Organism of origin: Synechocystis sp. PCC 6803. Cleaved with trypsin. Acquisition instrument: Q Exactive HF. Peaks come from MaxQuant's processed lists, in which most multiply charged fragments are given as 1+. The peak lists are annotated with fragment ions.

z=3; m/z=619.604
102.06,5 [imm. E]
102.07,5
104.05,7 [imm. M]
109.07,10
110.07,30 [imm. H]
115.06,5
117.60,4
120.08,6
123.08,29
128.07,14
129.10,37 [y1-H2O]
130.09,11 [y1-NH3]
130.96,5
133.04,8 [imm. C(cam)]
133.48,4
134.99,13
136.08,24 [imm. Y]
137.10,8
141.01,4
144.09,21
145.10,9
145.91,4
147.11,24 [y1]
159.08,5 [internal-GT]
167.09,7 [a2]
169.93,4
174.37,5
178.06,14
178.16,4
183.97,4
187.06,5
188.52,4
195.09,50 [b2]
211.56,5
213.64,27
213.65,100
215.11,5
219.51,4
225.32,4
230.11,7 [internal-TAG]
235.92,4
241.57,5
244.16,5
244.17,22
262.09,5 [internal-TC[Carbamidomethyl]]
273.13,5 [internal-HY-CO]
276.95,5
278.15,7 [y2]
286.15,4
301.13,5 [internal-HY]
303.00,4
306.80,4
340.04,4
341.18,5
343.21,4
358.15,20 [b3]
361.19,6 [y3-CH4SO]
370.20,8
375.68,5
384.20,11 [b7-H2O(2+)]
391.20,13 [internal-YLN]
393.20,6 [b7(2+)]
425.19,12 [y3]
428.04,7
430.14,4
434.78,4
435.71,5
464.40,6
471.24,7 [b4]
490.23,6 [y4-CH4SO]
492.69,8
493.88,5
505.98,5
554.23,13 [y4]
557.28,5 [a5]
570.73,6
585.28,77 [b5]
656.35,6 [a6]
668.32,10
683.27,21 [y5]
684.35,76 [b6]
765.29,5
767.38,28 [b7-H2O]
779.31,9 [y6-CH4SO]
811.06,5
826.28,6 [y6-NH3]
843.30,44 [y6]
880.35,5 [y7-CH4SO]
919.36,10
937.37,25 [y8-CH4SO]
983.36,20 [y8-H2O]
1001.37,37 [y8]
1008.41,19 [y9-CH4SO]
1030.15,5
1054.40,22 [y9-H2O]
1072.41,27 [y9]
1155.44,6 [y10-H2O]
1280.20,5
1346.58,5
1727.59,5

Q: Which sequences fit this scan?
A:
#1 GHYLNVTAGTC[Carbamidomethyl]EEM[Oxidation]MK (90%)
#2 GHYLNVTAGTC[Carbamidomethyl]EEMM[Oxidation]K (5%)